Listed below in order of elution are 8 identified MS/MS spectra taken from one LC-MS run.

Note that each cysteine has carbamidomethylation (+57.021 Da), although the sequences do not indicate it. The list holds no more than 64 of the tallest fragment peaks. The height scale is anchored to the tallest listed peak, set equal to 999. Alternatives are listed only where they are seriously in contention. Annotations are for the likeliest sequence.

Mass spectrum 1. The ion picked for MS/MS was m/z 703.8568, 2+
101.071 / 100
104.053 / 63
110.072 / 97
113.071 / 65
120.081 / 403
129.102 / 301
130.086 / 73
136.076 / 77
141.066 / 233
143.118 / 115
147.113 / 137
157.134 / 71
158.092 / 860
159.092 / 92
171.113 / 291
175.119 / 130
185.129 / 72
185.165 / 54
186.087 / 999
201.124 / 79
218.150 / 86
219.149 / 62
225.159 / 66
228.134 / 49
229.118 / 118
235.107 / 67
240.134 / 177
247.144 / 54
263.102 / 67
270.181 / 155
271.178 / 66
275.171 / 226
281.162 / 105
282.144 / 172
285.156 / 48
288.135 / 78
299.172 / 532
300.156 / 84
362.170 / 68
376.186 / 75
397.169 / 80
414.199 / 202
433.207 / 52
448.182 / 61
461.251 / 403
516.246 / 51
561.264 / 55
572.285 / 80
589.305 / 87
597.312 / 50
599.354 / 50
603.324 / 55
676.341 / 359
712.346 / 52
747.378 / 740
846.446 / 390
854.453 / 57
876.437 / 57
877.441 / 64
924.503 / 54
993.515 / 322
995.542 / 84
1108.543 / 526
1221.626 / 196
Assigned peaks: [(101.071, "imm. Q"), (120.081, "imm. F"), (129.102, "y1-H2O"), (130.086, "y1-NH3"), (147.113, "y1"), (157.134, "internal AL-CO"), (158.092, "a2"), (159.092, "imm. W"), (185.129, "internal AL"), (186.087, "b2"), (201.124, "y2-NH3"), (218.150, "y2"), (219.149, "internal FV-CO"), (229.118, "internal LD"), (235.107, "internal DF-CO"), (247.144, "internal FV"), (263.102, "internal DF"), (271.178, "a3"), (275.171, "y3"), (281.162, "b3-H2O"), (282.144, "b3-NH3"), (299.172, "b3"), (300.156, "internal ALD"), (362.170, "internal DFV"), (376.186, "internal LDF"), (397.169, "b4-NH3"), (414.199, "b4"), (433.207, "internal DFVA"), (461.251, "y4"), (561.264, "b5"), (572.285, "y5-NH3"), (589.305, "y5"), (676.341, "y6"), (747.378, "y7"), (846.446, "y8"), (993.515, "y9"), (1108.543, "y10"), (1221.626, "y11")]
Peptide candidates:
1. NALDFVASQWGAK | 99%
Likely also present: VAVLGAGVMGSGIAAHLANSGVR [z=3] - b2 171.113, y1 175.119, b3 270.181, y6 603.324, y9 924.503, y10 995.542

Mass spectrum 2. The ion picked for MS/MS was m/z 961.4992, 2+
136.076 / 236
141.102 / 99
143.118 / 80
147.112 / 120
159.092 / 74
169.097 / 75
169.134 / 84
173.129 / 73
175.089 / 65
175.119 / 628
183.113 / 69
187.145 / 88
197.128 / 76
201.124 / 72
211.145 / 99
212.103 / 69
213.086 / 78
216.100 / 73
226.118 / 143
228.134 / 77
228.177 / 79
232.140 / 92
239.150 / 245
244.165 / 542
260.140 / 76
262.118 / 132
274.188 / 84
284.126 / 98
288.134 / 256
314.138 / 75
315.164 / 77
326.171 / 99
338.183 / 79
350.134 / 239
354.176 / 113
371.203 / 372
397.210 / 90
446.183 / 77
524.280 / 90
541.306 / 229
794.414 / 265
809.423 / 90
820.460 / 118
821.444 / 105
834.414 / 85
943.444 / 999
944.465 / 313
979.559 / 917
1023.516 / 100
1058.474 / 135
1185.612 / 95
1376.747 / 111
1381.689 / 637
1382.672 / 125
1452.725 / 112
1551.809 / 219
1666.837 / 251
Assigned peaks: [(136.076, "imm. Y"), (141.102, "internal AP-CO"), (169.097, "internal AP"), (175.119, "y1"), (211.145, "internal PL"), (228.134, "internal VQ"), (239.150, "b2-NH3"), (350.134, "internal DAY"), (354.176, "b3-NH3"), (371.203, "b3"), (446.183, "y3-NH3"), (524.280, "b5-NH3"), (541.306, "b5"), (943.444, "y7"), (979.559, "b9"), (1058.474, "y8"), (1381.689, "y11"), (1452.725, "y12"), (1551.809, "y13"), (1666.837, "y14")]
Peptide candidates:
1. VRDVAPLLDAYFVQCR | 90%

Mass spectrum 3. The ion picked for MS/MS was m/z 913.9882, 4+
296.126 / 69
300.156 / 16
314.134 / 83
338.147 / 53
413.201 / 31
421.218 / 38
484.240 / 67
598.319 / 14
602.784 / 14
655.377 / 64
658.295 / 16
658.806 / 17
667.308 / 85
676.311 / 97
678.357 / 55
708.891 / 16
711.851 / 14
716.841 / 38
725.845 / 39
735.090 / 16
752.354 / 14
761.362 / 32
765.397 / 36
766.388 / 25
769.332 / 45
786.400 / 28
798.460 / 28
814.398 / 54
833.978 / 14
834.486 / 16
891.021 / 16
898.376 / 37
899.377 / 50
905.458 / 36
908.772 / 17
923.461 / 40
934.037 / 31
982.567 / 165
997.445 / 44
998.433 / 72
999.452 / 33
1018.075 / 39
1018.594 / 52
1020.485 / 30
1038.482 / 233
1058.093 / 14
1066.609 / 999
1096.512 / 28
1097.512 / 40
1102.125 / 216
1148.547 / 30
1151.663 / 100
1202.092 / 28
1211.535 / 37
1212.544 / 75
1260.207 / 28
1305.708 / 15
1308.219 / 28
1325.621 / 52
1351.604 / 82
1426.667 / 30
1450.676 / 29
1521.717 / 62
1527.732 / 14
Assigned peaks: [(296.126, "internal TDP-H2O"), (300.156, "internal EVA"), (314.134, "internal TDP"), (413.201, "internal PSEV"), (421.218, "b4"), (484.240, "internal PSEVA"), (602.784, "b13-H2O²⁺"), (655.377, "y18³⁺"), (667.308, "b14-H2O²⁺"), (676.311, "b14²⁺"), (678.357, "b7"), (716.841, "b15-H2O²⁺"), (725.845, "b15²⁺"), (735.090, "y21³⁺"), (752.354, "b16-H2O²⁺"), (761.362, "b16²⁺"), (765.397, "b8"), (798.460, "y14²⁺"), (833.978, "y15²⁺"), (834.486, "y15²⁺ isotope"), (905.458, "b10-H2O"), (923.461, "b10"), (934.037, "y17²⁺"), (982.567, "y18²⁺"), (1018.075, "y19²⁺"), (1020.485, "b11-H2O"), (1038.482, "b11"), (1058.093, "y20-NH3²⁺"), (1066.609, "y20²⁺"), (1102.125, "y21²⁺"), (1151.663, "y22²⁺"), (1308.219, "y25²⁺"), (1351.604, "b14"), (1450.676, "b15"), (1521.717, "b16")]
Peptide candidates:
1. SHPVSGLSGTDPSEVAPAPSLALVTERPAPLELTTR | 90%

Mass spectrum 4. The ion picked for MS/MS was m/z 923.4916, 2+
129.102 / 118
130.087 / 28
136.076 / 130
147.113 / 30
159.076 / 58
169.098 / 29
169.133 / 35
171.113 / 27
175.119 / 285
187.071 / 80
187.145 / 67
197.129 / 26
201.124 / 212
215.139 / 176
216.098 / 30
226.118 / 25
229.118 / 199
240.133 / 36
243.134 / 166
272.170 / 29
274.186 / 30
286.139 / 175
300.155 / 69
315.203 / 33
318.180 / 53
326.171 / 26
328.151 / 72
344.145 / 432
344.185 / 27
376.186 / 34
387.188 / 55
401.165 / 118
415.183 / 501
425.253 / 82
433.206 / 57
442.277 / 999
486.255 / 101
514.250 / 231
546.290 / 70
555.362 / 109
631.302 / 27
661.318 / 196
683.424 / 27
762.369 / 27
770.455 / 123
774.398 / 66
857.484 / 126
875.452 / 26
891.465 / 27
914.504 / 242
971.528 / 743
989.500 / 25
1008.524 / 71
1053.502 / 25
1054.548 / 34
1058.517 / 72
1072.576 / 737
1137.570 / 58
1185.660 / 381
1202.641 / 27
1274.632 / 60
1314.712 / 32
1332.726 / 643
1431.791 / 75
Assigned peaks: [(159.076, "internal TG"), (169.098, "internal PA"), (171.113, "internal AV"), (175.119, "y1"), (187.071, "internal DA"), (187.145, "internal LT-CO"), (197.129, "internal LT-H2O"), (201.124, "a2"), (215.139, "internal LT"), (216.098, "internal SQ"), (229.118, "b2"), (274.186, "y2"), (286.139, "internal DAV"), (300.155, "internal IDA"), (318.180, "internal AVF"), (344.145, "b3"), (387.188, "a4"), (415.183, "b4"), (425.253, "y4-NH3"), (433.206, "internal DAVF"), (442.277, "y4"), (486.255, "a5"), (514.250, "b5"), (555.362, "y5"), (661.318, "b6"), (683.424, "y6"), (770.455, "y7"), (774.398, "b7"), (857.484, "y8"), (875.452, "b8"), (914.504, "y9"), (971.528, "y10"), (989.500, "b10"), (1058.517, "b11-H2O"), (1072.576, "y11"), (1185.660, "y12"), (1314.712, "y13-H2O"), (1332.726, "y13"), (1431.791, "y14")]
Peptide candidates:
1. DIDAVFLTGGSSQIPAVR | 99%

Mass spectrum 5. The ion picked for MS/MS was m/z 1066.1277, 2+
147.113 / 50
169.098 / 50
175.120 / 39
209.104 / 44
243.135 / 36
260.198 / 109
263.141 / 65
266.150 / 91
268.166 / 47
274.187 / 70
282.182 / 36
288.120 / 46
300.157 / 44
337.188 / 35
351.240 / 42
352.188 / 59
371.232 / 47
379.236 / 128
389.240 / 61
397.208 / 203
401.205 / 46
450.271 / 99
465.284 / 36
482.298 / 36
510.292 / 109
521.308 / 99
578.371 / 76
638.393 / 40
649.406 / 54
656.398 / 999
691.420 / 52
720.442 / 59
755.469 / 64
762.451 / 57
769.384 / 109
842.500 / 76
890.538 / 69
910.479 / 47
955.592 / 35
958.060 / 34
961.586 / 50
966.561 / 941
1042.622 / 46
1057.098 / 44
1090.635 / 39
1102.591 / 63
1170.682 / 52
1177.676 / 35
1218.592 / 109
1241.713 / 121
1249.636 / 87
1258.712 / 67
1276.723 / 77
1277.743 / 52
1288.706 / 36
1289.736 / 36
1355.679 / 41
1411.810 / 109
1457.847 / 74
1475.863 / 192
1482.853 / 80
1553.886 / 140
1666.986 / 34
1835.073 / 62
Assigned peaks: [(147.113, "y1"), (169.098, "internal AP"), (243.135, "internal LE"), (260.198, "y2"), (266.150, "internal APP"), (268.166, "internal PGL"), (282.182, "internal PAI"), (300.157, "internal GLE"), (337.188, "internal APPA"), (371.232, "y3-H2O"), (379.236, "internal PPAI"), (389.240, "y3"), (397.208, "internal PGLE"), (450.271, "internal PPAIA"), (465.284, "b5"), (510.292, "internal PGLEI"), (521.308, "internal PPAIAA"), (578.371, "b6"), (638.393, "y6-H2O"), (649.406, "b7"), (656.398, "y6"), (720.442, "b8"), (755.469, "y7"), (842.500, "y8"), (890.538, "b10"), (955.592, "y9"), (958.060, "y20-NH3²⁺"), (961.586, "b11"), (966.561, "y20²⁺"), (1042.622, "y10"), (1170.682, "y11"), (1241.713, "y12"), (1411.810, "y14"), (1457.847, "b16-H2O"), (1475.863, "b16"), (1482.853, "y15"), (1553.886, "y16"), (1666.986, "y17"), (1835.073, "y19")]
Peptide candidates:
1. KAPPAIAAGLAQSLSVPGLEIK | 99%

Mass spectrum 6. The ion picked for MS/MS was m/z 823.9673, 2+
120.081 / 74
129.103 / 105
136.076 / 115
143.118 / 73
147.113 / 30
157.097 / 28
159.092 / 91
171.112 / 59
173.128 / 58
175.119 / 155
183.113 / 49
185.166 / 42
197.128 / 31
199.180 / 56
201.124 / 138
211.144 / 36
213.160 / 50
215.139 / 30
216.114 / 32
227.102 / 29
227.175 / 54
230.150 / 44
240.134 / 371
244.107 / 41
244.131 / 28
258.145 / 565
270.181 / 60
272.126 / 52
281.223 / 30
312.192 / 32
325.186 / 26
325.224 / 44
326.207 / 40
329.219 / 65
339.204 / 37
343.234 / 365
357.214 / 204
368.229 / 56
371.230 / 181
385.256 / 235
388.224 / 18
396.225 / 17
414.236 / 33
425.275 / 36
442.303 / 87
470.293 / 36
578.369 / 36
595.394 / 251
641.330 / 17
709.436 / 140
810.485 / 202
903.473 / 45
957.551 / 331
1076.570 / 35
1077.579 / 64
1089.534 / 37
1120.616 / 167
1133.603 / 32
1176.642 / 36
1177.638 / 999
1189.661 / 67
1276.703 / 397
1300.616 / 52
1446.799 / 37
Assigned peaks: [(120.081, "imm. F"), (129.103, "internal VG-CO"), (136.076, "imm. Y"), (143.118, "internal GL-CO"), (157.097, "internal VG"), (171.112, "internal GL"), (173.128, "a2"), (175.119, "y1"), (183.113, "b2-H2O"), (185.166, "internal LV-CO"), (201.124, "b2"), (211.144, "internal PL"), (213.160, "internal LV"), (230.150, "a3"), (240.134, "b3-H2O"), (258.145, "b3"), (270.181, "internal GLV"), (325.186, "internal NPL"), (343.234, "a4"), (357.214, "internal SGLV"), (368.229, "y3-NH3"), (371.230, "b4"), (385.256, "y3"), (442.303, "a5"), (470.293, "b5"), (578.369, "y5-NH3"), (595.394, "y5"), (709.436, "y6"), (810.485, "y7"), (957.551, "y8"), (1120.616, "y9"), (1177.638, "y10"), (1276.703, "y11"), (1446.799, "y13")]
Peptide candidates:
1. LSGLVGYFTNPLPLR | 99%

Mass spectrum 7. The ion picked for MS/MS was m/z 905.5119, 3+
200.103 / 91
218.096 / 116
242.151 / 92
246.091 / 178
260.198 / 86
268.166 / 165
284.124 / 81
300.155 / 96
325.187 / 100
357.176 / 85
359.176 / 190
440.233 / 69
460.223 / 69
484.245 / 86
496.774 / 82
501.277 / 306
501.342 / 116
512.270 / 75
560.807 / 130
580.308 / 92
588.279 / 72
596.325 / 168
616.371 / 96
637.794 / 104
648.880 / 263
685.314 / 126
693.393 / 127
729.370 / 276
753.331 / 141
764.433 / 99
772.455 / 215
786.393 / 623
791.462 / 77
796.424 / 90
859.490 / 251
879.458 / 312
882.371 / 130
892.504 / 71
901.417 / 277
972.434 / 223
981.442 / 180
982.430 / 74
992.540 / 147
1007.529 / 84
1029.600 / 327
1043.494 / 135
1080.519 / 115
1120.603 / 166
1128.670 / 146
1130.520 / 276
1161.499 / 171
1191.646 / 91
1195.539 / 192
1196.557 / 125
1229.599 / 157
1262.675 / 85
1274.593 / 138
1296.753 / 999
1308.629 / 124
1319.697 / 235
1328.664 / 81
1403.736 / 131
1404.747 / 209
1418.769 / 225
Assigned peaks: [(200.103, "internal QA"), (242.151, "internal LQ"), (260.198, "y2"), (268.166, "internal VPA"), (300.155, "internal LAD"), (325.187, "internal AGVP"), (357.176, "internal DLQ"), (440.233, "b8²⁺"), (496.774, "b9²⁺"), (501.342, "y5"), (560.807, "b10²⁺"), (580.308, "b5"), (596.325, "b11²⁺"), (616.371, "y6"), (648.880, "y14²⁺"), (693.393, "b6"), (764.433, "b7"), (772.455, "y8"), (859.490, "y9"), (879.458, "b8"), (992.540, "b9"), (1029.600, "y11"), (1120.603, "b10"), (1128.670, "y12"), (1191.646, "b11"), (1262.675, "b12"), (1296.753, "y14"), (1319.697, "b13"), (1418.769, "b14")]
Peptide candidates:
1. LHTDLLADLQAAGVPAVGLSGVDAGLIK | 99%

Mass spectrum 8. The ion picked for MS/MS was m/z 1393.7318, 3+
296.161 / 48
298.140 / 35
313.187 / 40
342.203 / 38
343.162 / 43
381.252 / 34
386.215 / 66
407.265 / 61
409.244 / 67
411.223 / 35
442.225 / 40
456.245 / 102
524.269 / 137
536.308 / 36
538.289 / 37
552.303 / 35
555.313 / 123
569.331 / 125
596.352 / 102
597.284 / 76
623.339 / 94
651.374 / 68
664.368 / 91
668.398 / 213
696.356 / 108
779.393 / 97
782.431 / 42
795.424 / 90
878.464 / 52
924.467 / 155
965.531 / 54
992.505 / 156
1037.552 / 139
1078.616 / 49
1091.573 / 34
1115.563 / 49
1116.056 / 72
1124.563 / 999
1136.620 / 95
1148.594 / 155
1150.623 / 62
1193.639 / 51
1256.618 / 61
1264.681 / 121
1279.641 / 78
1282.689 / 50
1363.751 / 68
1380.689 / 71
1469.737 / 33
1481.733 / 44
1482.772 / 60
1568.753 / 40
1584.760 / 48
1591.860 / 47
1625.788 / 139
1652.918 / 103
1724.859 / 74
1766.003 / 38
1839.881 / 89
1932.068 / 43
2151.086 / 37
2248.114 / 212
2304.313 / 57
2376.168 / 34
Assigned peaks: [(296.161, "b3-NH3"), (298.140, "internal PEA"), (313.187, "b3"), (342.203, "internal VEL"), (343.162, "internal NVE"), (407.265, "y3"), (409.244, "internal PPTI"), (411.223, "internal LPEA"), (442.225, "b4"), (456.245, "internal NVEL"), (524.269, "internal PPTID"), (536.308, "y4"), (538.289, "b5-NH3"), (555.313, "b5"), (623.339, "internal PPTIDV"), (651.374, "b6-NH3"), (664.368, "y5"), (668.398, "b6"), (779.393, "y6"), (878.464, "y7"), (965.531, "b9"), (992.505, "y8"), (1078.616, "b10"), (1091.573, "y9"), (1115.563, "y21-H2O²⁺"), (1116.056, "y21-NH3²⁺"), (1124.563, "y21²⁺"), (1148.594, "y10"), (1264.681, "b12"), (1279.641, "y11"), (1363.751, "b13"), (1380.689, "y12"), (1481.733, "y13"), (1568.753, "y14"), (1591.860, "b15"), (1625.788, "y15"), (1724.859, "y16"), (1839.881, "y17"), (1932.068, "b19"), (2248.114, "y21"), (2376.168, "y23")]
Peptide candidates:
1. VNVELLPEALGEVVEIVGAPPTIDVGSTTMGVNVDQEFIK | 99%

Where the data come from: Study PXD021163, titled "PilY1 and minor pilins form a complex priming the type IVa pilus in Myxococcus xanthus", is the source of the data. Sample source (organism): Myxococcus xanthus DK 1622. The study asks how PilY1 and four minor pilins contribute to type IVa pilus extension in Myxococcus xanthus. Label-free proteomics was used on whole-cell extracts of cells grown on CTT agar and on pull-downs of tagged PilY1.3 or PilW3 against tagged GFP controls, to find interaction partners within the pilus machine. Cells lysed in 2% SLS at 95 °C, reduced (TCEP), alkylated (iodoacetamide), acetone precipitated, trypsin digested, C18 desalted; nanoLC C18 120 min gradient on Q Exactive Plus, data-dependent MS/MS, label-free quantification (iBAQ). Sample details: strain: DK1622 derivative. The protease used was trypsin.